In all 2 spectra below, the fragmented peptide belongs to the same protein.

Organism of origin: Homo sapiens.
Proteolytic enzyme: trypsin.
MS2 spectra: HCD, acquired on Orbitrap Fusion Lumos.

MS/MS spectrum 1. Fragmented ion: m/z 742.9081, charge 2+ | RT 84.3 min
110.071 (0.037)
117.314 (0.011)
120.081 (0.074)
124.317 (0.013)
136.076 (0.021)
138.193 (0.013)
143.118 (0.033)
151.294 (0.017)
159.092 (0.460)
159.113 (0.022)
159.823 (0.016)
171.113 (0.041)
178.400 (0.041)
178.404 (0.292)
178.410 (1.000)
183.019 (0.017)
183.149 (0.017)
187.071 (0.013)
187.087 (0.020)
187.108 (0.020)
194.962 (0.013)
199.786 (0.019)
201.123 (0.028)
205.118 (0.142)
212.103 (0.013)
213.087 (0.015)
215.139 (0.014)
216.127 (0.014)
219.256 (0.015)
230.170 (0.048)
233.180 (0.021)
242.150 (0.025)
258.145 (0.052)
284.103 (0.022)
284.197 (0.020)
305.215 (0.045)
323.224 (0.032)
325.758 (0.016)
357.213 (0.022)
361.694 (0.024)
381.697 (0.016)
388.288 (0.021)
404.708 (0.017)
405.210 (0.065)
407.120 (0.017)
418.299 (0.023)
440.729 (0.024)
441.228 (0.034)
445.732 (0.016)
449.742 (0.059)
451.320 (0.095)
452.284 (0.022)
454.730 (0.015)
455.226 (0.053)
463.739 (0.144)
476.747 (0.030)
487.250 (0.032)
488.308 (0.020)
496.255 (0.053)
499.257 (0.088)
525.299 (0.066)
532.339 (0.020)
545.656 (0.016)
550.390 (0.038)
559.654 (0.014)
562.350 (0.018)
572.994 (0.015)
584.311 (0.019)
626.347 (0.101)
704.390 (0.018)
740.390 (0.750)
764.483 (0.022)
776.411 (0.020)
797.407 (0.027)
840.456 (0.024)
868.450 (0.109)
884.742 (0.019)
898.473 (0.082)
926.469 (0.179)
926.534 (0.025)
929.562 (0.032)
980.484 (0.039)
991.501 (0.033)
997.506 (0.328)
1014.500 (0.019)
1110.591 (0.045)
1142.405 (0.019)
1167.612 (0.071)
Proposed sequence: (+304.21)-GYTNWAIGLSV (prob. 0.99)
Fragment assignments:
m/z 136.076: imm. Y
m/z 159.092: imm. W
m/z 187.108: y(2)-H2O
m/z 205.118: y(2)
m/z 242.150: AIG internal
m/z 258.145: GLS internal
m/z 284.197: IGL internal
m/z 305.215: tag ion
m/z 357.213: y(4)-H2O
m/z 488.308: y(5)
m/z 525.299: b(2)
m/z 626.347: b(3)
m/z 740.390: b(4)
m/z 898.473: a(5)
m/z 926.469: b(5)
m/z 980.484: b(6)-NH3
m/z 997.506: b(6)
m/z 1110.591: b(7)
m/z 1167.612: b(8)

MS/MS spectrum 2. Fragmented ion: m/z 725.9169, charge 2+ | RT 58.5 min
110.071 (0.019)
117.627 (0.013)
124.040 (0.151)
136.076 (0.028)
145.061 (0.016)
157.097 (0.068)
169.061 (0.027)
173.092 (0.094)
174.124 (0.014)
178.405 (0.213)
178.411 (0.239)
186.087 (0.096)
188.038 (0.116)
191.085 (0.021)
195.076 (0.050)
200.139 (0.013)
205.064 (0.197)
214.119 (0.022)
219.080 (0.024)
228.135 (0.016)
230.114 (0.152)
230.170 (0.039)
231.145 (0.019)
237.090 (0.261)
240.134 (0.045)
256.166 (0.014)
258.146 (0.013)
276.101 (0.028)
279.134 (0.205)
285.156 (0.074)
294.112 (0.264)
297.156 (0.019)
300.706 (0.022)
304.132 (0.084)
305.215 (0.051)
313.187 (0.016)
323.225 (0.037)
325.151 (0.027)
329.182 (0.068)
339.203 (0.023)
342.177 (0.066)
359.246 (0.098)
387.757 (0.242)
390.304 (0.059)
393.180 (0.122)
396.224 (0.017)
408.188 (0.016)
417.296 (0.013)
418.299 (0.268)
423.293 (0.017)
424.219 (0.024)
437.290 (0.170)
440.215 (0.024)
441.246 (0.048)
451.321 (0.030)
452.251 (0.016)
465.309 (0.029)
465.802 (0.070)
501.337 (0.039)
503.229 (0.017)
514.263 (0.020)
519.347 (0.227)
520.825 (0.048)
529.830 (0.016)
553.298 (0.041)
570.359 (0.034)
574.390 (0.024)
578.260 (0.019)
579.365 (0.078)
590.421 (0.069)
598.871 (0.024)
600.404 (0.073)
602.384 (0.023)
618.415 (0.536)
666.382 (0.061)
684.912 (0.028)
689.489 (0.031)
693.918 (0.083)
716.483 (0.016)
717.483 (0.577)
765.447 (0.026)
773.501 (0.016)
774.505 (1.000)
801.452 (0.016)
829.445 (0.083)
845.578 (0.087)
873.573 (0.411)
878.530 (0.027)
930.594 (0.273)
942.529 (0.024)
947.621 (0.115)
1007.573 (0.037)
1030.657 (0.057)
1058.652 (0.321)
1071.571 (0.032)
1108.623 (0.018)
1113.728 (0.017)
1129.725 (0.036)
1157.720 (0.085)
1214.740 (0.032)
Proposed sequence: (+304.21)-ITVVGVGQVGM(+15.99)A (prob. 0.99)
Fragment assignments:
m/z 157.097: VG internal
m/z 173.092: y(2)-CH4SO
m/z 186.087: GQ internal
m/z 200.139: QV-CO internal
m/z 205.064: GM(+15.99) internal
m/z 214.119: GVG internal
m/z 219.080: y(2)-H2O
m/z 228.135: QV internal
m/z 230.114: y(3)-CH4SO
m/z 237.090: y(2)
m/z 256.166: VVG internal
m/z 276.101: y(3)-H2O
m/z 285.156: VGQ internal
m/z 294.112: y(3)
m/z 304.132: VGM(+15.99) internal
m/z 305.215: tag ion
m/z 313.187: VGVG internal
m/z 329.182: y(4)-CH4SO
m/z 342.177: GVGQ internal
m/z 390.304: a(1)
m/z 393.180: y(4)
m/z 418.299: b(1)
m/z 501.337: b(2)-H2O
m/z 514.263: y(6)-CH4SO
m/z 519.347: b(2)
m/z 578.260: y(6)
m/z 590.421: a(3)
m/z 600.404: b(3)-H2O
m/z 618.415: b(3)
m/z 689.489: a(4)
m/z 693.918: precursor-CH4SO++
m/z 717.483: b(4)
m/z 774.505: b(5)
m/z 845.578: a(6)
m/z 873.573: b(6)
m/z 930.594: b(7)
m/z 1030.657: a(8)
m/z 1058.652: b(8)
m/z 1129.725: a(9)
m/z 1157.720: b(9)
m/z 1214.740: b(10)

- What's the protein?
  L-lactate dehydrogenase B chain (LDHB, P07195).

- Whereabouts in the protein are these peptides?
  ITVVGVGQVGMA (24-35), GYTNWAIGLSV (247-257).

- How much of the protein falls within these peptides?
  They cover 7% of the protein, 23 of its 334 residues.